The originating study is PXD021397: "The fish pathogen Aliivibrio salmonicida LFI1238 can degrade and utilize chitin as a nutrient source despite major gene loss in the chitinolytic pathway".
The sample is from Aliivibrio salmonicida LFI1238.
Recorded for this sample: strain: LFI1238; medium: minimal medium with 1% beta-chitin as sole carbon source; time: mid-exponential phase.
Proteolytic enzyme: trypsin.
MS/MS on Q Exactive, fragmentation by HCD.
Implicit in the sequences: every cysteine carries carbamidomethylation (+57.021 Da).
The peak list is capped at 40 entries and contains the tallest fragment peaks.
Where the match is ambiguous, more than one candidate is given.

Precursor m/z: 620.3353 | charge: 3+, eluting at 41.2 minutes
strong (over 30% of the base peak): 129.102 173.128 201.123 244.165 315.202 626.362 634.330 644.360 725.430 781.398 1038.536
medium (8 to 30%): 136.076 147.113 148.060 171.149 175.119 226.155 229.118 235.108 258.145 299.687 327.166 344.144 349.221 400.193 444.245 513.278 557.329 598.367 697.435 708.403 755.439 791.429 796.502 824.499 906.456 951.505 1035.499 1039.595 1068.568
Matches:
#1 QDRLIVVEDFSIEAPK (99%)
Modified residues: none
Elemental formula: C83H135N21O27
Monoisotopic mass: 1857.9836 Da
Mass error: +0.2 ppm
Organism: Aliivibrio salmonicida
Measured neutral mass: 1857.984 Da
Residues whose order the peaks leave open: Q1-R3
Fragment assignments:
147.113,y1
244.165,y2
315.202,y3
444.245,y4
557.329,y5
644.360,y6
791.429,y7
906.456,y8
1035.499,y9
400.193,b3
513.278,b4
626.362,b5
725.430,b6
824.499,b7
1068.568,b9
129.102,y1-H2O
226.155,y2-H2O
708.403,b6-NH3
598.367,a5
697.435,a6
796.502,a7
229.118,VE internal
235.108,FS internal
344.144,VED internal
Probably mixed in: SLSGIFPQSFR/2 at m/z 619.83, with y1 175.119, b2 201.123, y5 634.330, y6 781.398, y8 951.505, y9 1038.536